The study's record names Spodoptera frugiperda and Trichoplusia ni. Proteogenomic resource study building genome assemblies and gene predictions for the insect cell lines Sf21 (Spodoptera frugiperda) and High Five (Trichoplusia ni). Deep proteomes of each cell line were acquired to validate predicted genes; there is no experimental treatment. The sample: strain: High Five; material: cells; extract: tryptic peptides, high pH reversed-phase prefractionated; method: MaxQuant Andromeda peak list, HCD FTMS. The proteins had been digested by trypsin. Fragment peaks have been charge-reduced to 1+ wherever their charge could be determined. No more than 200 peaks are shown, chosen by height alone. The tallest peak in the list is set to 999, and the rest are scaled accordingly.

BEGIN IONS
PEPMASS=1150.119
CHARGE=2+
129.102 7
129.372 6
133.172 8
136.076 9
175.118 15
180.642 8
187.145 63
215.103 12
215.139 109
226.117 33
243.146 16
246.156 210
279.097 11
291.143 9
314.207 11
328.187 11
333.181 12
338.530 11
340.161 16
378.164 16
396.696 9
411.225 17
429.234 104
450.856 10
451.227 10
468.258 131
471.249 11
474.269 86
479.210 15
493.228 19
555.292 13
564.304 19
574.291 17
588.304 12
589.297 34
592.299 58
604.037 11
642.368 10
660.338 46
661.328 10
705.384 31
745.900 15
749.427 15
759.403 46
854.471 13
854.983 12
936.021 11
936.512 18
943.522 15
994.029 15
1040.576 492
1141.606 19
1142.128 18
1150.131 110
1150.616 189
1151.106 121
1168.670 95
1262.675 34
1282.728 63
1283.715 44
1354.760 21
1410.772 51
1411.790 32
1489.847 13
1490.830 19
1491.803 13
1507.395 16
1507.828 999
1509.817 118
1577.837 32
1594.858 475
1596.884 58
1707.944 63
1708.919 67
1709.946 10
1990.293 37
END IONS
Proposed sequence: TLVDYLSPGANKPAIVADIDAR [near certain]
Modifications: none; Theoretical neutral mass: 2298.2220 Da; Bonds covered: 17 of 21; Source protein: Coatomer subunit epsilon (LOC113503389, A0A7E5WLW0); Protein positions: 77-98
Matched peaks: y1 at 175.118; y2 at 246.156; y4 at 474.269; y5 at 589.297; y6 at 660.338; y7 at 759.403; y9 at 943.522; y10 at 1040.576; y11 at 1168.670; y12 at 1282.728; y14 at 1410.772; y15 at 1507.828; y16 at 1594.858; y17 at 1707.944; y17^2+ at 854.471; b2 at 215.139; b3 at 314.207; b4 at 429.234; b5 at 592.299; b6 at 705.384; y15-17^2+ at 745.900; y16-17 at 1577.837; b4-18 at 411.225; b5-18 at 574.291; a2 at 187.145; a5 at 564.304; precursor-17^2+ at 1141.606; VD internal at 215.103; PGA internal at 226.117; NK internal at 243.146; DY internal at 279.097; LVD internal at 328.187; PGAN internal at 340.161; VDY internal at 378.164; PGANK internal at 468.258; imm. Y at 136.076